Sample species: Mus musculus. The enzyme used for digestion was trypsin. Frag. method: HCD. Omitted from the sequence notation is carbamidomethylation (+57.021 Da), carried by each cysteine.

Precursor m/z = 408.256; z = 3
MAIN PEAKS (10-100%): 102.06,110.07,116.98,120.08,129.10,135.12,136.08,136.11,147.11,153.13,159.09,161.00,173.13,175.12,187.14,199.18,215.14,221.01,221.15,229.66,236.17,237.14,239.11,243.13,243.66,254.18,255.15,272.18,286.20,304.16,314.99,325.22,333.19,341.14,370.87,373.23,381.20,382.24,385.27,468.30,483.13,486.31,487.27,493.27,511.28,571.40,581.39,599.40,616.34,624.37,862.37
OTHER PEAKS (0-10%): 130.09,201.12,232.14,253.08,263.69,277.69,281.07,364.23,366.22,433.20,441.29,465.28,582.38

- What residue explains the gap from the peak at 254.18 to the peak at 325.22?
  Gap of 71.04 observed, consistent with residue mass 71.04 for alanine (A).

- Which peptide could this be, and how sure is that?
  K[Label:13C(6)]HTLIIEGATK[Label:13C(6)]
Confidence: high, 99%

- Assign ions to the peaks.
  m/z 511.28: y5
m/z 135.12: y1-H2O
m/z 382.24: y4
m/z 254.18: y2
m/z 624.37: y6
m/z 153.13: y1
m/z 493.27: y5-H2O
m/z 599.40: b5
m/z 110.07: H immonium
m/z 486.31: b4
m/z 272.18: b2
m/z 581.39: b5-H2O
m/z 468.30: b4-H2O
m/z 136.11: y1-NH3
m/z 215.14: internal TL
m/z 236.17: y2-H2O
m/z 102.06: E immonium
m/z 239.11: internal HT
m/z 325.22: y3
m/z 243.13: internal IE
m/z 373.23: b3
m/z 243.66: b4++
m/z 255.15: b2-NH3
m/z 571.40: a5
m/z 187.14: internal TL-CO
m/z 364.23: y4-H2O
m/z 465.28: internal HTLI

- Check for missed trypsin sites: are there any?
  Zero.

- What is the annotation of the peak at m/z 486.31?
  m/z: 486.31 | Ion: b4 | Description: the first 4 residues (KHTL), charge 1+